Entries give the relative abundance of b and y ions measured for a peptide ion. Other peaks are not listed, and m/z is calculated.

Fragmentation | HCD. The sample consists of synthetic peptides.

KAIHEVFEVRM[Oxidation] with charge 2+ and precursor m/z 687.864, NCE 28
166.053 22 y1
200.139 11 b2
313.223 50 b3
322.154 11 y2
421.223 44 y3
450.282 56 b4
531.755 100 y8²⁺
550.265 11 y4
579.325 33 b5
588.298 61 y9²⁺
605.341 33 b10²⁺
623.816 44 y10²⁺
678.393 28 b6
697.334 44 y5
796.402 56 y6
825.462 11 b7
925.445 78 y7
954.504 33 b8
1053.573 11 b9
1062.504 61 y8
1175.588 11 y9
1246.625 11 y10

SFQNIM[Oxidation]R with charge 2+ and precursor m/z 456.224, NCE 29
175.119 17 y1
235.108 31 b2
322.154 23 y2
339.174 9 y5²⁺
363.166 5 b3
412.708 8 y6²⁺
435.238 16 y3
477.209 3 b4
549.281 67 y4
677.340 100 y5
824.408 1 y6

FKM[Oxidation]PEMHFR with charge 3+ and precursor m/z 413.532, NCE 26
175.119 13 y1
230.127 11 y3²⁺
276.171 29 b2
295.647 8 y4²⁺
322.187 23 y2
390.675 2 b6²⁺
408.695 28 y6²⁺
423.206 2 b3
459.246 31 y3
482.212 100 y7²⁺
546.260 27 y8²⁺
590.287 15 y4
719.329 9 y5
816.382 18 y6
963.418 4 y7

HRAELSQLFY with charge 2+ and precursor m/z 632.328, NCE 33
182.081 17 y1
294.167 4 b2
304.169 5 b5²⁺
329.150 33 y2
347.685 7 b6²⁺
411.714 100 b7²⁺
468.257 43 b8²⁺
494.247 9 b4
541.791 7 b9²⁺
607.331 11 b5
694.363 16 b6
822.422 94 b7
935.506 62 b8
1082.574 6 b9

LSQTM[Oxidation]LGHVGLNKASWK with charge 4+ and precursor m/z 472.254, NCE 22
201.123 19 b2
420.224 2 y3
437.251 2 y12³⁺
452.256 3 y8²⁺
486.262 5 y13³⁺
491.261 3 y4
501.790 2 y9²⁺
519.945 29 y14³⁺
562.631 52 y15³⁺
570.320 7 y10²⁺
580.635 3 b16³⁺
591.642 100 y16³⁺
598.830 9 y11²⁺
655.372 7 y12²⁺
728.890 5 y13²⁺
779.414 19 y14²⁺

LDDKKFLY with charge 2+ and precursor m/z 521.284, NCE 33
182.081 100 y1
229.118 36 b2
295.165 25 y2
344.145 13 b3
349.715 12 y5²⁺
374.205 11 b6²⁺
407.229 68 y6²⁺
430.747 28 b7²⁺
442.234 4 y3
464.742 77 y7²⁺
472.240 8 b4
570.329 25 y4
600.335 14 b5
698.424 20 y5
747.404 89 b6
813.451 28 y6
860.488 22 b7
928.477 32 y7

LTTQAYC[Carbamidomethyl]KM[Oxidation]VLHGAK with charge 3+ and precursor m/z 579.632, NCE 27
147.113 3 y1
215.139 16 b2
275.171 5 y3
412.230 5 y4
525.314 4 y5
530.276 6 y9²⁺
611.807 11 y10²⁺
647.326 23 y11²⁺
711.355 18 y12²⁺
760.373 1 b13²⁺
761.879 100 y13²⁺
771.418 3 y7
812.403 54 y14²⁺
899.513 1 y8
1059.544 1 y9

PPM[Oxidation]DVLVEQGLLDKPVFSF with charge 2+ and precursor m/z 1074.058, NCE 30
166.086 7 y1
342.148 9 b3
400.187 26 y3
457.175 31 b4
556.244 44 b5
596.308 100 y5
669.328 41 b6
724.403 48 y6
768.396 51 b7
824.934 11 b15²⁺
839.430 19 y7
874.469 13 b16²⁺
897.439 26 b8
952.514 15 y8
1025.532 34 y18²⁺
1082.519 15 b10
1122.619 14 y10
1195.603 22 b11
1308.687 22 b12
1379.721 13 y12
1423.714 38 b13
1551.809 17 b14

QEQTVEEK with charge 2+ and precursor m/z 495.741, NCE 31
147.113 51 y1
258.108 22 b2
276.155 100 y2
405.198 41 y3
605.314 43 y5
733.373 33 y6

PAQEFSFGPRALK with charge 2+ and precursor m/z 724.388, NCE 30
147.113 18 y1
169.097 38 b2
260.197 8 y2
297.156 74 b3
331.234 5 y3
426.198 55 b4
511.793 4 y9²⁺
559.275 10 b10²⁺
573.267 19 b5
576.314 5 y10²⁺
584.388 23 y5
594.793 16 b11²⁺
640.343 50 y11²⁺
641.409 64 y6
651.336 21 b12²⁺
675.862 43 y12²⁺
788.478 45 y7
807.367 4 b7
864.389 4 b8
875.510 96 y8
1022.578 100 y9
1117.542 5 b10
1151.621 73 y10
1188.580 6 b11
1279.679 46 y11
1301.664 8 b12
1350.716 30 y12